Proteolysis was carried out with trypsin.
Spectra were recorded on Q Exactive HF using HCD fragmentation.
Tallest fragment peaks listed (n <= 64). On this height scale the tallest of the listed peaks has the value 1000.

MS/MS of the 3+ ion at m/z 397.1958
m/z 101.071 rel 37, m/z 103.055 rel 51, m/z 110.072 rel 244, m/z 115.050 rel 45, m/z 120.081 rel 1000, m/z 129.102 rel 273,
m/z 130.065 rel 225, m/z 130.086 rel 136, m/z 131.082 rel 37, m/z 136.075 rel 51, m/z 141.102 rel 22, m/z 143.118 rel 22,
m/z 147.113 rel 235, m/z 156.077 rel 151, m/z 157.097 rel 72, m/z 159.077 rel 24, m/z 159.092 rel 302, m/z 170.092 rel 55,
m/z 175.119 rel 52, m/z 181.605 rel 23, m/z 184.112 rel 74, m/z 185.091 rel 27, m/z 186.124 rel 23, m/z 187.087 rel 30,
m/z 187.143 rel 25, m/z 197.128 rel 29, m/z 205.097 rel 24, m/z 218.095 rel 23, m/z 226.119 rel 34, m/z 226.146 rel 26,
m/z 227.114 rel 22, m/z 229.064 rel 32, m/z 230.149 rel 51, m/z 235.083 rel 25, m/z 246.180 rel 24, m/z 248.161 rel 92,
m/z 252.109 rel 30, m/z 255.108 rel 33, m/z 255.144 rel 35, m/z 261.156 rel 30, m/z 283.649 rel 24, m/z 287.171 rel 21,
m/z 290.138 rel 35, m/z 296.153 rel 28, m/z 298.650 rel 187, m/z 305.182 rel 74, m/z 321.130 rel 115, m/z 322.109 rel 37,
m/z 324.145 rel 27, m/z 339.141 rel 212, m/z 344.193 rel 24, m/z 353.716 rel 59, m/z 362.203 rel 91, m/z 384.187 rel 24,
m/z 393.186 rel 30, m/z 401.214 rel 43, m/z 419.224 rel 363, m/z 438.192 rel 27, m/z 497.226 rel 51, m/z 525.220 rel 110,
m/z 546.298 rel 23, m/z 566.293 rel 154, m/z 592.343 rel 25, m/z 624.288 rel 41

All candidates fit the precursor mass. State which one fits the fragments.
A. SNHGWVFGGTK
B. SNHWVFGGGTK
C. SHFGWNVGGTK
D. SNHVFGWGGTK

Option B.

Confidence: 0.99
Marked peaks: imm. H (110.072); internal GG (115.050); imm. F (120.081); y1-H2O (129.102); y1-NH3 (130.086); internal GT-CO (131.082); y1 (147.113); internal GT (159.077); imm. W (159.092); y4++ (181.605); internal FG (205.097); y2-H2O (230.149); y2 (248.161); internal NH (252.109); y6++ (283.649); y3-H2O (287.171); internal HW-CO (296.153); y3 (305.182); b3-H2O (321.130); internal HW (324.145); b3 (339.141); y4-H2O (344.193); y4 (362.203); y5-H2O (401.214); y5 (419.224); a4 (497.226); b4 (525.220); y6 (566.293); b5 (624.288)